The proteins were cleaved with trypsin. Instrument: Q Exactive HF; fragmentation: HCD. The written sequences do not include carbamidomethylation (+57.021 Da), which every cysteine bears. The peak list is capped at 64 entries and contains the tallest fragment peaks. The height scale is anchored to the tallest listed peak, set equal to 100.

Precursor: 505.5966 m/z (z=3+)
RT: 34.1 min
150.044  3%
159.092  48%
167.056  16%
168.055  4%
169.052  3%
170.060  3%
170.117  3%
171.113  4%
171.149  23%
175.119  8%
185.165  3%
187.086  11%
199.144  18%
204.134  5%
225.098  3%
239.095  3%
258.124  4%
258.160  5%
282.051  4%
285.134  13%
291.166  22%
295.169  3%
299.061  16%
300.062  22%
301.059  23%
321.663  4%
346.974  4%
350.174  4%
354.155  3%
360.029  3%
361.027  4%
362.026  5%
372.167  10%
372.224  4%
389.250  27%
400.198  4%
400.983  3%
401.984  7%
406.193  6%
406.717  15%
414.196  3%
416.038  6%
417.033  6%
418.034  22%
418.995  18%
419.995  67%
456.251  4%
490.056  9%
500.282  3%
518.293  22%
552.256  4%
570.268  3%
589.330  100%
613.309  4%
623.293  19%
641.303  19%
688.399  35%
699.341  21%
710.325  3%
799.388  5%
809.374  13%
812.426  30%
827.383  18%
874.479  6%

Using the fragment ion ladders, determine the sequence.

At charge 3+, a precursor m/z of 505.5966 gives a neutral mass of 1513.768 Da.

y series (read from the C-terminus; start 19.018, water plus a proton):
y1 175.119: +156.101 = R
y ion 389.250: +214.131 = a mass that would fit L/I + T
y ion 518.293: +129.043 = E
y ion 589.330: +71.037 = A
y ion 688.399: +99.069 = V
y ion 874.479: +186.080 = W
The gap from the last y ion to the whole peptide (MH+) is 640.30, which corresponds to a gap, left open

Beginning at a proton (1.007), read the b ions from the N-terminus:
b2 285.134: +284.127 = a mass that would fit F + H
b3 372.167: +87.033 = S
b5 570.268: +198.101 = a mass that would fit P + T
b6 641.303: +71.035 = A
b7 827.383: +186.080 = W

Reading, N- to C-terminus: (284.127 Da)S(198.101 Da)AWVAE(214.131 Da)R (unresolved stretches are given as masses).

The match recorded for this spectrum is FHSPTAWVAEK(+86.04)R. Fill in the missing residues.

284.127 = FH (calculated 284.127)
198.101 = PT (calculated 198.100)
214.131 = K(+86.04) (calculated 214.132)
Total: 1513.768 Da calculated, 1513.768 Da from the precursor.

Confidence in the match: 90%
Fragment annotation: y4 at 589.33 | W immonium at 159.09 | y5 at 688.40 | y2 at 389.25 | y3 at 518.29 | b6-H2O at 623.29 | b6 at 641.30 | b7 at 827.38 | b7-H2O at 809.37 | b2 at 285.13 | b3 at 372.17 | y1 at 175.12 | y6 at 874.48 | a7 at 799.39 | y2-NH3 at 372.22 | a6 at 613.31 | int. AW at 258.12 | int. VA at 171.11 | b5-H2O at 552.26 | b7 2+ at 414.20 | y3-H2O at 500.28 | y4 2+ at 295.17 | int. HS at 225.10 | b5 at 570.27 | b3-H2O at 354.16